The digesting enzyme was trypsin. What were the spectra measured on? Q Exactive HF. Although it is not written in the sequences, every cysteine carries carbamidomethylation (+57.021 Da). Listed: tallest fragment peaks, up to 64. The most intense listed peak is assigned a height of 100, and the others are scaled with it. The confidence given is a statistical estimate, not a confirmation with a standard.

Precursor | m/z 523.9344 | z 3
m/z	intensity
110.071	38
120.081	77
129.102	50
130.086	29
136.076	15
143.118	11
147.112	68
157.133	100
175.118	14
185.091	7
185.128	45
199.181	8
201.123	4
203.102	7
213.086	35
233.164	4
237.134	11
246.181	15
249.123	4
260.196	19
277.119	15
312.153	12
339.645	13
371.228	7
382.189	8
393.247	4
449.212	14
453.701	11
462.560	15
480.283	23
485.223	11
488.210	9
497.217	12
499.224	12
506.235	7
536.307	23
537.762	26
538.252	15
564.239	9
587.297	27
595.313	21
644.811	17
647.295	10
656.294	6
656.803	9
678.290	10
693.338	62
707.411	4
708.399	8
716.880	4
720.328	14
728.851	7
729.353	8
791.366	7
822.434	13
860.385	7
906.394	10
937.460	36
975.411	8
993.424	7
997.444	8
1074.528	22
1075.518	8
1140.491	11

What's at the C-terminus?
Lysine, i.e. K.

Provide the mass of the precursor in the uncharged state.
The neutral mass is 1568.781 Da, from (m/z − 1.00728) × 3.

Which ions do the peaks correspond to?
- 110.071: immonium H
- 120.081: immonium F
- 129.102: y1-H2O
- 130.086: y1-NH3
- 147.112: y1
- 157.133: a2
- 185.091: int PD-CO
- 185.128: b2
- 213.086: int PD
- 237.134: int VH
- 246.181: y2
- 312.153: int PDV
- 393.247: y3
- 449.212: int PDVH
- 462.560: y12+++
- 480.283: y4
- 537.762: y9++
- 564.239: int PDVHD
- 587.297: y10++
- 595.313: y5
- 644.811: y11++
- 693.338: y12++
- 728.851: y13++
- 729.353: y13++ M+1
- 822.434: y7
- 937.460: y8
- 1074.528: y9

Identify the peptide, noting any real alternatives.
LAPDVHDNIDSFVK
Certainty: 99%
Also possible: nothing close